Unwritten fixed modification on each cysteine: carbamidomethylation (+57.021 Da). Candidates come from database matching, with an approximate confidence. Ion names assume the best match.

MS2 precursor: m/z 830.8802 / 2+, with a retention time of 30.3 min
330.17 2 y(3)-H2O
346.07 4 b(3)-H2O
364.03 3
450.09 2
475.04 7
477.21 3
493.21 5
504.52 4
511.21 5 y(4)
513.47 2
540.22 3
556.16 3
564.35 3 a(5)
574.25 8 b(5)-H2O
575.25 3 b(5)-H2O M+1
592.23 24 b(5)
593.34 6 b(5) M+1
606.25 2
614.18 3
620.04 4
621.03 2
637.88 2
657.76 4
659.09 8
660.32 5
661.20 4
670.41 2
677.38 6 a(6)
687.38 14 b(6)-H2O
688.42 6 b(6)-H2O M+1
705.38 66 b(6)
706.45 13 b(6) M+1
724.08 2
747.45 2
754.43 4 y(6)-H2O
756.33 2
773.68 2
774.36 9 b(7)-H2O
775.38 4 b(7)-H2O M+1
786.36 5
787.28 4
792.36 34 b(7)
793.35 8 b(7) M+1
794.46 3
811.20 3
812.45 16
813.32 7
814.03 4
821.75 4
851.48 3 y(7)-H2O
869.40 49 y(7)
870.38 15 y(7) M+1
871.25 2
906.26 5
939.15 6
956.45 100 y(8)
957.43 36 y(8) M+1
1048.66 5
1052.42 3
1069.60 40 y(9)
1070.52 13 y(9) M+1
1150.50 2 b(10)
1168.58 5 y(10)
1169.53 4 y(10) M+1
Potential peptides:
  DFTEVLSPNM(ox)YNSK: very high
Elemental formula: C72H109N17O26S; Theoretical neutral mass: 1659.7450 Da; Mass error: +0.5 ppm; Cleavages seen: 5 of 13; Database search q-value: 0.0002; Protein: Threonine--tRNA ligase 2, cytoplasmic (TARS3, A2RTX5); Position in protein: 447-460; Taxon: Homo sapiens; Precursor neutral mass: 1659.746 Da

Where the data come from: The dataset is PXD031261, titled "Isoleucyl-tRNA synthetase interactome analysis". The sample material stems from Homo sapiens. Experimental condition: strain: HEK293T; material: cells; extract: anti-Flag affinity purification eluate, in-gel tryptic digest. The digestion used trypsin. Acquisition details: instrument Orbitrap Fusion Lumos, fragmentation CID. Low-resolution MS/MS; allow 0.5 m/z on fragment masses.